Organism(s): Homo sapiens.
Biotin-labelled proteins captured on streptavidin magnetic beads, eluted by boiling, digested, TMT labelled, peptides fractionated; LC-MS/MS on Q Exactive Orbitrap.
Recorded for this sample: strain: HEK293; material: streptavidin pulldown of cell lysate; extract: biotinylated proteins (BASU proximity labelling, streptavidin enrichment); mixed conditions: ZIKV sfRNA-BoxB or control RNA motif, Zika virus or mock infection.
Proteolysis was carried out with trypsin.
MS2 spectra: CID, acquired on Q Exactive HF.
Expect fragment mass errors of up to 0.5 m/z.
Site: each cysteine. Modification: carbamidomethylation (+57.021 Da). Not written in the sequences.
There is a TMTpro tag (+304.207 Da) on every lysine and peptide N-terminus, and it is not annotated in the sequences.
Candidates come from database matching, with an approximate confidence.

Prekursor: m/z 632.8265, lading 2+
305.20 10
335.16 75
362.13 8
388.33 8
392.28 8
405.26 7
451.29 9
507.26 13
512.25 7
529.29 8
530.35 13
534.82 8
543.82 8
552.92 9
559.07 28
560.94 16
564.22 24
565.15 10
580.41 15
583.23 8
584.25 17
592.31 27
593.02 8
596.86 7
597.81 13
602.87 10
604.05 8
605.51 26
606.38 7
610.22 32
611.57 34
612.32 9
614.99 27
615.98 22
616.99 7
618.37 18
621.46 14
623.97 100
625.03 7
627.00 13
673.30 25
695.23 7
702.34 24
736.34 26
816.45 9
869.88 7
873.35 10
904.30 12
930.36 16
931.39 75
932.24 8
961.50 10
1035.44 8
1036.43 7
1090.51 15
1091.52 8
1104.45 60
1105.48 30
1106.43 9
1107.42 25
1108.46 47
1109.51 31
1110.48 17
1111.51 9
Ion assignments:
- 623.97: parent-H2O^2+
- 592.31: b3
- 736.34: b5
- 673.30: y7
- 564.22: a3
- 1090.51: b9
- 621.46: a4
- 873.35: y9
- 961.50: b8
- 392.28: b1
- 529.29: y5
- 1091.52: b9 13C
- 512.25: y5-NH3
What it could be:
* SAEGSPGAER - almost certain, 99%
Chemical formula: C45[13C]7H86N14[15N]2O20 | Error: +0.4 ppm | Intensity explained: 24% | Cleavages seen: 5 of 9 | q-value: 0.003 | Protein match: A-kinase anchor protein 5 (AKAP5, P24588) | Position in protein: 18-27 | Taxon: Homo sapiens | Order not fixed by the main ion series: A2-E3, G4-S5, P6-A8